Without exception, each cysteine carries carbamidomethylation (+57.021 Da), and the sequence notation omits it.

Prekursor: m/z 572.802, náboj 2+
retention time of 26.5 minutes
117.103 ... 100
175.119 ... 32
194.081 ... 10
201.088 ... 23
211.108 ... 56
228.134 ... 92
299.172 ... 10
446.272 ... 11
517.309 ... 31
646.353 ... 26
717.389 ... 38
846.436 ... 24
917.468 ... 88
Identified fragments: 175.119 (y1+ +R) | 446.272 (y4+ +TAV) | 517.309 (y5+ +A) | 646.353 (y6+ +E) | 717.389 (y7+ +A) | 846.436 (y8+ +E) | 917.468 (y9+ +A) | 228.134 (b2+ +VQ) | 299.172 (b3+ +A) | 211.108 (b2-NH3+) | 201.088 (int(AE))
ID: VQAEAEATAVR, secure
Mods: none | Chemical formula: C47H81N15O18 | Share of listed intensity explained: 80% | Cleavages seen: 7 of 10

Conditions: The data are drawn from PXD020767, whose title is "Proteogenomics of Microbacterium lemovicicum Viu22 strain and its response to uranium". Sample from Microbacterium sp. LEw-1055. Recorded for this sample: strain: Viu22. Digestion enzyme: trypsin. Data acquired on Q Exactive HF.